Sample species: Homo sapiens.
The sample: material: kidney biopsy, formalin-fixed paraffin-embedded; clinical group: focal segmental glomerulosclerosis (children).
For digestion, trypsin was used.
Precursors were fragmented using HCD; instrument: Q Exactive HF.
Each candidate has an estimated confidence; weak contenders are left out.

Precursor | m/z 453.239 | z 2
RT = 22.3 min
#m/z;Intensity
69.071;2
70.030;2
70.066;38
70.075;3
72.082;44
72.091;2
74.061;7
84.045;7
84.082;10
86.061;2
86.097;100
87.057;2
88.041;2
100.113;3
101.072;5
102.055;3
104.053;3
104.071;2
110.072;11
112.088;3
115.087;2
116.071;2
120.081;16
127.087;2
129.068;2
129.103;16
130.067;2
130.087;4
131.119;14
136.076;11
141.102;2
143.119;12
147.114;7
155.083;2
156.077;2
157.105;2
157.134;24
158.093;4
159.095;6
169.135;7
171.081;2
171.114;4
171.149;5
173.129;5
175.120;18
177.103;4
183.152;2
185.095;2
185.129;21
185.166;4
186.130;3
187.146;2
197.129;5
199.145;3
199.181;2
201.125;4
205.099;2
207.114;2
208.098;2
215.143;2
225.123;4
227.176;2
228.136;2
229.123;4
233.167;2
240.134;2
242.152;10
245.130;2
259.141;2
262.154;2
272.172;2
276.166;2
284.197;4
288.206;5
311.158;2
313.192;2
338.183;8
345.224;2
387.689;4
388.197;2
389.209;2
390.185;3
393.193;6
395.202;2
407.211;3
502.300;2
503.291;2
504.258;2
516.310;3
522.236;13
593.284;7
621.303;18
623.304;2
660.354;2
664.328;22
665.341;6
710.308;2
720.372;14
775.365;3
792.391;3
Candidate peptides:
* LQAWMTR: 99%
Mods: none
Elemental formula: C40H64N12O10S
Matched intensity: 33%
Bonds covered: 6 of 6
Protein: Sorting nexin-9 (SNX9, Q9Y5X1)
Position in protein: 331-337
Protein's organism: Homo sapiens
Order taken from the database: none
Labelled peaks:
175.120  y1
276.166  y2
407.211  y3
593.284  y4
664.328  y5
792.391  y6
242.152  b2
313.192  b3
158.093  y1-NH3
259.141  y2-NH3
390.185  y3-NH3
775.365  y6-NH3
387.689  y6-H2O^2+
225.123  b2-NH3
74.061  immonium T
84.045  immonium Q-NH3
86.097  immonium L/I
101.072  immonium Q
104.053  immonium M
112.088  immonium R-NH3
159.095  immonium W